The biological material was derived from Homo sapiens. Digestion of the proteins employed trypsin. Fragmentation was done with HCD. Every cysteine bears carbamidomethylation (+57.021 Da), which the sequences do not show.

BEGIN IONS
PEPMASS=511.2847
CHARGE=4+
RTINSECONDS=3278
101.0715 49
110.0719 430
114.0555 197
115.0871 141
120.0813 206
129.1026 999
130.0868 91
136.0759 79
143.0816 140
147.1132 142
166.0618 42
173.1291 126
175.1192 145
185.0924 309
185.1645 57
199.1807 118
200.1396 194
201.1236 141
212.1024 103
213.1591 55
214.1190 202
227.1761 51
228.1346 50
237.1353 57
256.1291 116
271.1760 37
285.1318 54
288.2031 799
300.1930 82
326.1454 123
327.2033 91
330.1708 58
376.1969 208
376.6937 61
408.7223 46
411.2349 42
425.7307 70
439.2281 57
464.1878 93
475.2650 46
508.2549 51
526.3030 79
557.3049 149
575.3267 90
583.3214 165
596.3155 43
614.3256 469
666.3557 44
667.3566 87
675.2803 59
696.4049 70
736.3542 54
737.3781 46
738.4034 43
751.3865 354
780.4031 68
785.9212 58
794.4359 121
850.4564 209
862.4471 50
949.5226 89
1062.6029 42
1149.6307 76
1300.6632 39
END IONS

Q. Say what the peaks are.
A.
- 175.1192: y1
- 288.2031: y2
- 557.3049: y5
- 614.3256: y6
- 751.3865: y7
- 376.1969: y7²⁺
- 850.4564: y8
- 425.7307: y8²⁺
- 949.5226: y9
- 475.2650: y9²⁺
- 1062.6029: y10
- 1149.6307: y11
- 575.3267: y11²⁺
- 794.4359: y15²⁺
- 114.0555: b1
- 185.0924: b2
- 256.1291: b3
- 228.1346: b5²⁺
- 666.3557: b7
- 780.4031: b8
- 271.1760: y2-NH3
- 596.3155: y6-H2O
- 785.9212: y15-NH3²⁺
- 115.0871: int. AA-CO
- 143.0816: int. AA
- 173.1291: int. LS-CO
- 185.1645: int. LV-CO
- 200.1396: int. AK
- 201.1236: int. LS
- 212.1024: int. PN
- 213.1591: int. LV
- 214.1190: int. AAA
- 237.1353: int. VH
- 300.1930: int. SLV
- 326.1454: int. PNN
- 411.2349: int. AKPN
- 439.2281: int. PNNL
- 110.0719: H immonium

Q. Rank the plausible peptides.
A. (ac)-AAAAKPNNLSLVVHGPGDLR
Estimated probability: 99%

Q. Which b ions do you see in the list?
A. b1, b2, b3, b5, b7 and b8.

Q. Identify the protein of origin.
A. Sorbitol dehydrogenase (SORD, Q00796), residues 2 to 21.